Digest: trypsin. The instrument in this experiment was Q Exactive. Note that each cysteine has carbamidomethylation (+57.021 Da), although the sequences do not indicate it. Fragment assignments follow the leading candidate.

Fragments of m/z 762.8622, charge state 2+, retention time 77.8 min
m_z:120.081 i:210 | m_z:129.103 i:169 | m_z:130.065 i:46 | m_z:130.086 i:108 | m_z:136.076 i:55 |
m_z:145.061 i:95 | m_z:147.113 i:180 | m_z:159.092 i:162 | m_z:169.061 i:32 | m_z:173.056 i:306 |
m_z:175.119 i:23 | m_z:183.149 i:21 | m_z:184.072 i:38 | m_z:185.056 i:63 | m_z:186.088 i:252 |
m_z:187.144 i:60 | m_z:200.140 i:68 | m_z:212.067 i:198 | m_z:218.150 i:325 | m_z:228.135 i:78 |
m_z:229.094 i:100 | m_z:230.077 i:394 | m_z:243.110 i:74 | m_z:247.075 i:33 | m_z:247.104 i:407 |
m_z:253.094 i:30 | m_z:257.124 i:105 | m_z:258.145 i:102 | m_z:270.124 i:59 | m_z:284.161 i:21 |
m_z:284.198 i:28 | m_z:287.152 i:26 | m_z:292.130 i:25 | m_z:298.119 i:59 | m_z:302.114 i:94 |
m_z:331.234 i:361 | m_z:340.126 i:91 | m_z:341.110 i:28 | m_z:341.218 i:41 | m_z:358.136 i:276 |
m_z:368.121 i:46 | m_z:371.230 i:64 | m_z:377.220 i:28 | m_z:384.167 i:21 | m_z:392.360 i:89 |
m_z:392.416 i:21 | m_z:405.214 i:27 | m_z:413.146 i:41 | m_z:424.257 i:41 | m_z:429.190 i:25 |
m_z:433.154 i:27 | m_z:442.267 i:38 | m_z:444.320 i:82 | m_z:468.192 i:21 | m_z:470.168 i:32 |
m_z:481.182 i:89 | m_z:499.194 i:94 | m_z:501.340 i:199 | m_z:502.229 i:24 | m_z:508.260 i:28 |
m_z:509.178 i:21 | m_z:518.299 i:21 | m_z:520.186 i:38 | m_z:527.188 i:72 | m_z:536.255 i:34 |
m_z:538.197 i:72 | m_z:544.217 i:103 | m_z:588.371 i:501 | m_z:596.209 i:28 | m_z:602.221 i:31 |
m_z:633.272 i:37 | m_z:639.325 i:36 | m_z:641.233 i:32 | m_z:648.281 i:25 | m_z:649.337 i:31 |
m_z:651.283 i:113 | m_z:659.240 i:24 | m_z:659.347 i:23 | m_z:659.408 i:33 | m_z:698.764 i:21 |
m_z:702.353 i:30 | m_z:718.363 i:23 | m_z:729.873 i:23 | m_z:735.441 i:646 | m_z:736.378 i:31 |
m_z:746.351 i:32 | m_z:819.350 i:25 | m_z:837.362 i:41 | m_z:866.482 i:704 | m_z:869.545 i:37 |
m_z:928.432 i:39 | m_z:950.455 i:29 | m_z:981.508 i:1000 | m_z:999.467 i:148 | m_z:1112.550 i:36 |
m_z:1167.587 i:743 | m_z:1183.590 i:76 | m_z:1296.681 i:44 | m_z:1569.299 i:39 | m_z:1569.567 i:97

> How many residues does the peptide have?
The peptide has 14 residues.

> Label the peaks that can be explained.
981.508 is y9 | 1167.587 is y10 | 866.482 is y8 | 735.441 is y7 | 588.371 is y6 | 230.077 is b3 | 331.234 is y3 | 218.150 is y2 | 173.056 is b2 | 358.136 is b4 | 186.088 is internal GQ | 120.081 is imm F | 501.340 is y5 | 212.067 is b3-H2O | 147.113 is y1 | 129.103 is y1-H2O | 159.092 is imm W | 130.086 is y1-NH3 | 544.217 is b5 | 258.145 is internal SGL | 145.061 is a2 | 302.114 is internal WD | 340.126 is b4-H2O | 444.320 is y4 | 243.110 is internal GGQ | 527.188 is b5-NH3 | 200.140 is y2-H2O | 371.230 is internal SGLL | 639.325 is y11-H2O++ | 247.075 is internal DM | 641.233 is b6-H2O | 341.110 is b4-NH3 | 284.198 is internal GLL | 433.154 is internal WDM | 405.214 is internal FSGL | 429.190 is internal GGQW | 292.130 is internal FSG | 659.240 is b6

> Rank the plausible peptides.
DGGQWDMFSGLLAK
Est. probability: 0.99
Next best: none

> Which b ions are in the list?
b2, b3, b4, b5 and b6.

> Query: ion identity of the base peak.
The peak at m/z 981.508 is the ion y9, which here means the last 9 residues (DMFSGLLAK), charge 1+.

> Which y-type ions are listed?
y1, y2, y3, y4, y5, y6, y7, y8, y9 and y10.

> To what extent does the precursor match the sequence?
We calculate m/z 762.8612, so the error is +1.3 ppm.